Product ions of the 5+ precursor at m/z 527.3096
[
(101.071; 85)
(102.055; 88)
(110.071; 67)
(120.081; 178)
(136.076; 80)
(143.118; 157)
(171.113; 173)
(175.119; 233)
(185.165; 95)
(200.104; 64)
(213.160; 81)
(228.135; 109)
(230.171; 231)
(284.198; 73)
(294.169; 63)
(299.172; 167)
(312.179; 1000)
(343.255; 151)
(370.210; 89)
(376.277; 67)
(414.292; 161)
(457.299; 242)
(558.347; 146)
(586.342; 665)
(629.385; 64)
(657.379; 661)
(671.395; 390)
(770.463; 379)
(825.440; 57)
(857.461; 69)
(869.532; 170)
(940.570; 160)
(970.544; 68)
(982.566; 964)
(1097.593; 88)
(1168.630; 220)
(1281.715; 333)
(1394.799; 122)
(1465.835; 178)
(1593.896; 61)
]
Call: [TMT6plex]-INEAIVAVQAIIADPK[TMT6plex]TDHR (prob. 0.99)
Modifications: a TMT 6/10/11-plex tag on the N-terminus and a TMT 6/10/11-plex tag on K16
Chemical formula: C111[13C]8H200N30[15N]2O34
Calculated mass: 2631.5114 Da
Error: +0.1 ppm
Explained intensity: 92%
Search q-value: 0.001
Protein: RNA transcription, translation and transport factor protein (RTRAF, Q9Y224)
Residues: 219-238
Residues the ladder does not order: P15-D18
Ions assigned:
| m/z | ion |
|---|---|
| 175.12 | y1 |
| 312.18 | y2 |
| 982.57 | y6 |
| 1097.59 | y7 |
| 1168.63 | y8 |
| 1281.72 | y9 |
| 1394.80 | y10 |
| 1465.84 | y11 |
| 1593.90 | y12 |
| 343.26 | b1 |
| 457.30 | b2 |
| 586.34 | b3 |
| 657.38 | b4 |
| 770.46 | b5 |
| 869.53 | b6 |
| 940.57 | b7 |
| 294.17 | y2-H2O |
| 558.35 | a3 |
| 629.39 | a4 |
| 143.12 | int. VA-CO |
| 171.11 | int. VA |
| 185.17 | int. IV-CO |
| 200.10 | int. QA |
| 213.16 | int. IV |
| 228.14 | int. VQ |
| 284.20 | int. AIV |
| 299.17 | int. AVQ |
| 370.21 | int. AVQA |
| 671.40 | int. DPK[TMT6plex]T |
| 101.07 | Imm-Q |
| 102.06 | Imm-E |
| 110.07 | Imm-H |
| 230.17 | cleaved tag |

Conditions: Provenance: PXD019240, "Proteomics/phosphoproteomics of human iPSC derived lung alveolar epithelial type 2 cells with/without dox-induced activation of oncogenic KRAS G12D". The sample was sourced from Homo sapiens. Experimental condition: strain: iPSC line with NKX2-1 GFP and SFTPC tdTomato reporters; material: iPSC-derived alveolar epithelial type 2 cells; genotype: doxycycline-inducible KRAS G12D in AAVS1; extract: whole proteome; tmt mix: doxycycline vs vehicle. The enzyme used for digestion was trypsin. Mass spectrometer: Q Exactive HF-X. Fragment peaks have been charge-reduced to 1+ wherever their charge could be determined.